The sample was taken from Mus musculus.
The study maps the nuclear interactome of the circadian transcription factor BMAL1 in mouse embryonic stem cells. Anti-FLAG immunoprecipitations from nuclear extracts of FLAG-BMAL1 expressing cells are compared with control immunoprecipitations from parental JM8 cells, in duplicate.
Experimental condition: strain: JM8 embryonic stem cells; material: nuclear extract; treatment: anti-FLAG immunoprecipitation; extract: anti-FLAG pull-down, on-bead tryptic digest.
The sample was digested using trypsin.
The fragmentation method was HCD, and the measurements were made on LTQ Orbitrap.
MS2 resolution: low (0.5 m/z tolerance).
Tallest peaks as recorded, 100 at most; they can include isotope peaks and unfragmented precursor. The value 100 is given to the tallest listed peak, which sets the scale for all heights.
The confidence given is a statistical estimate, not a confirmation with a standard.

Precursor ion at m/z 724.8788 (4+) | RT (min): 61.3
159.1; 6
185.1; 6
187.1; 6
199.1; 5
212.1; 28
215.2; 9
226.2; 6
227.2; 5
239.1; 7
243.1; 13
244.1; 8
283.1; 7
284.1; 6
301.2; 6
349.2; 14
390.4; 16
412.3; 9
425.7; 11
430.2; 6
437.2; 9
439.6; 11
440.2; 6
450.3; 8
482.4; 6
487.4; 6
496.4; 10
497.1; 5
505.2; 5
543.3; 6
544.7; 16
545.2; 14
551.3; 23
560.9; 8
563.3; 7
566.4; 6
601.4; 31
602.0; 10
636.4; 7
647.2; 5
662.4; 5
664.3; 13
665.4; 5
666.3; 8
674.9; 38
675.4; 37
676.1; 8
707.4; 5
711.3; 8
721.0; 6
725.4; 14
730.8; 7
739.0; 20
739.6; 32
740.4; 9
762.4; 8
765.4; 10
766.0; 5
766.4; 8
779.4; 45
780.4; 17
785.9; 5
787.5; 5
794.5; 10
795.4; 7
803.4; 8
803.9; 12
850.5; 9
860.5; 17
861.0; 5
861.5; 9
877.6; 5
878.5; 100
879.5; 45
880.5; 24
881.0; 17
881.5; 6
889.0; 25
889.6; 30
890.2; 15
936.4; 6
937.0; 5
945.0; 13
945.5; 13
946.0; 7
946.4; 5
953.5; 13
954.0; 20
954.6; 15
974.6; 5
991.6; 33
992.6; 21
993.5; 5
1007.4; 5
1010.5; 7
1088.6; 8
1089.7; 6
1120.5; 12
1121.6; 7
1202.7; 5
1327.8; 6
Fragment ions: -
Suggested sequence: unidentified
Observed mass: 2895.486 Da